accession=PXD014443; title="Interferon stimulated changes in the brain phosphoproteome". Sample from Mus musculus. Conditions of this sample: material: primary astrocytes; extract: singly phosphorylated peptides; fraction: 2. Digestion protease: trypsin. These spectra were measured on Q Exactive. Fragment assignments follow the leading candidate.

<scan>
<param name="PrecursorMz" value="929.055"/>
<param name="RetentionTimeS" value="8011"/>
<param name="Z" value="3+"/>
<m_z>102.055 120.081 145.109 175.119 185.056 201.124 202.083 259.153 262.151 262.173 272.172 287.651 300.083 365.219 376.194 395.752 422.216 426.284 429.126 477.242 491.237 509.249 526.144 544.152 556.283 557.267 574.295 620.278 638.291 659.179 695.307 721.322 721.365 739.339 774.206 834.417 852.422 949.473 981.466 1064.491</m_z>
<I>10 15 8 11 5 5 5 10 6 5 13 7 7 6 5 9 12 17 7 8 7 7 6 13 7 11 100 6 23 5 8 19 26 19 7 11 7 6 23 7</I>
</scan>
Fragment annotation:
| m/z | ion |
|---|---|
| 175.12 | y(1) +R |
| 262.15 | y(2) +S |
| 376.19 | y(3) +N |
| 477.24 | y(4) +T |
| 574.30 | y(5) +P |
| 287.65 | y(5)++ |
| 721.37 | y(6) +F |
| 949.47 | y(8) +DI |
| 259.15 | b(1) +[iTRAQ4plex]-N |
| 422.22 | b(2) +Y |
| 509.25 | b(3) +S |
| 638.29 | b(4) +E |
| 739.34 | b(5) +T |
| 852.42 | b(6) +I |
| 981.47 | b(7) +E |
| 556.28 | y(5)-H2O |
| 557.27 | y(5)-NH3 |
| 491.24 | b(3)-H2O |
| 620.28 | b(4)-H2O |
| 721.32 | b(5)-H2O |
| 834.42 | b(6)-H2O |
| 202.08 | int. NS |
| 102.06 | immonium E |
| 120.08 | immonium F |
| 145.11 | cleaved tag |
Top hit: [iTRAQ4plex]-NYSETIEVDDS[Phospho]DEDDIFPTNSR
Assignment confidence: confident
Theoretical neutral mass: 2784.1409 Da
Matched intensity: 76%
Bond coverage: 14 of 21
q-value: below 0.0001
Source protein: Double-strand break repair protein MRE11 (Mre11, Q61216)
Residues: 638-659
Species: Mus musculus
Residues whose order the peaks leave open: V8-D14, D15-I16